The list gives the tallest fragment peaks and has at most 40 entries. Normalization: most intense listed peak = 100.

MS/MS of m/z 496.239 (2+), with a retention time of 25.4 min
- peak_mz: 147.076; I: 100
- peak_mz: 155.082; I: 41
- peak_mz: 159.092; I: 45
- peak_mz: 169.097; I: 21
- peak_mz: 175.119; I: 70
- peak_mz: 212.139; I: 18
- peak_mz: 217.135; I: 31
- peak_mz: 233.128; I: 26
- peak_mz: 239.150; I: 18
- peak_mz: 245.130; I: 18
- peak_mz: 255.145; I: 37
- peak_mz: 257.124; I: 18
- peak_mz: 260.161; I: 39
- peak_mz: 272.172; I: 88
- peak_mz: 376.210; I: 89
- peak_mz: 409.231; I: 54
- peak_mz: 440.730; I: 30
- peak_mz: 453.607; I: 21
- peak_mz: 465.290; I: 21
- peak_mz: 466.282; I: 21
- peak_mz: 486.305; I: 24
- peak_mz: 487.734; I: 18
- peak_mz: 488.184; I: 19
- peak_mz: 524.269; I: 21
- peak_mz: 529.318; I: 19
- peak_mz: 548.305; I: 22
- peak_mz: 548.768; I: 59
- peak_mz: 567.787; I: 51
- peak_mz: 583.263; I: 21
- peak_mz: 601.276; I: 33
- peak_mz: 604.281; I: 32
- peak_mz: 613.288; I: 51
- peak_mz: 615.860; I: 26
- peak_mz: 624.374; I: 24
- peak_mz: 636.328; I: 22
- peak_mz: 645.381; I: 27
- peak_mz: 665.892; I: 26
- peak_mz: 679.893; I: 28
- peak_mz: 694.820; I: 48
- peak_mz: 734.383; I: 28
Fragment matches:
| m/z | ion |
|---|---|
| 147.076 | y1 +Q |
| 260.161 | y2 +L |
| 488.184 | b4 |
| 601.276 | b5 +L |
| 583.263 | b5-H2O |
| 487.734 | p-NH3^2 |
First choice: AC(cam)QQLMLQ
How sure: 98%
Alternatives: none close
Mods: carbamidomethylation on C2; Elemental formula: C40H70N12O13S2; Share of listed intensity explained: 16%; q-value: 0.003; Residues the ladder does not order: A1-Q4

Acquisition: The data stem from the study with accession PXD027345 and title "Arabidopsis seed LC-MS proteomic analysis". Source organism: Arabidopsis thaliana. Sample conditions: strain: Columbia-0; material: germinating seeds; genotype: wild type; extract: total protein, chloroform/methanol precipitation, tryptic digest. Digest: trypsin. Fragmentation by HCD; spectra measured on Q Exactive HF.